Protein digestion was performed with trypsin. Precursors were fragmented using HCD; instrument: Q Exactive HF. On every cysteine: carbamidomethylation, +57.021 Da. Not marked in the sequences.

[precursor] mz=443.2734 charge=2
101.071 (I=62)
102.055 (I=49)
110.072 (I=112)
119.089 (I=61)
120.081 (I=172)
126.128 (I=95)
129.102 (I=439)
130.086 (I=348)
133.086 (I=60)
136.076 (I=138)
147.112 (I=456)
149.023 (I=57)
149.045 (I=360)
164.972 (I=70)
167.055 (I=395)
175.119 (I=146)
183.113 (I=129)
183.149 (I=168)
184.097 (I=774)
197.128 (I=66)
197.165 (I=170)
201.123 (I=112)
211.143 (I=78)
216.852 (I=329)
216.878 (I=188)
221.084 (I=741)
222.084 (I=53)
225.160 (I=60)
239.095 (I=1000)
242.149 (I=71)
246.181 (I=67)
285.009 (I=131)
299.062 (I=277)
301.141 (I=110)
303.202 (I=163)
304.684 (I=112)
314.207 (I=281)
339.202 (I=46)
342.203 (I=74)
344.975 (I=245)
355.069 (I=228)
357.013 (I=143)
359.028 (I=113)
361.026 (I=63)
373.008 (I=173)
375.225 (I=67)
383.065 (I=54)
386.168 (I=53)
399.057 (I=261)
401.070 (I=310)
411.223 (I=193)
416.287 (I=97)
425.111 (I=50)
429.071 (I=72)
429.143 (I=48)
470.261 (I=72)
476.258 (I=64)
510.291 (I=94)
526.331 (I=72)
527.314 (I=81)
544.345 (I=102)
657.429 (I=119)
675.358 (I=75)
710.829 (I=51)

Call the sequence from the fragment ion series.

The precursor at m/z 443.2734, charge 2+, has a neutral mass of 884.532 Da.

Series: y; read from: C-terminus; start: water plus a proton (19.018):
y1 147.112: +128.094 = K
y2 246.181: +99.069 = V
y3 303.202: +57.021 = G
y4 416.287: +113.085 = L/I
y5 544.345: +128.058 = Q
y6 657.429: +113.084 = L/I
How far from the last y ion to MH+? 228.11 = a gap, perhaps D + L/I, or E + V, or M + P

b ions, from the N-terminus, starting at a proton (1.007):
b? 342.203: +341.196 = an unresolved gap
b? 470.261: +128.058 = Q

Putting the steps together: <gap 228.11>LQLGVK. This is not a full sequence. Leu and Ile weigh the same, so both are written L.

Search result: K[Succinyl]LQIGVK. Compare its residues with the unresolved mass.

Gap 228.11 -> K[Succinyl] (228.111)
The whole peptide comes to 884.533 Da, against 884.532 measured.

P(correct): 0.99
Annotation: y1 (147.11); y2 (246.18); y3 (303.20); y4 (416.29); y5 (544.35); y6 (657.43); b2 (342.20); b3 (470.26); y1-18 (129.10); y1-17 (130.09); y5-17 (527.31); a1 (201.12); a2 (314.21); immonium Q (101.07)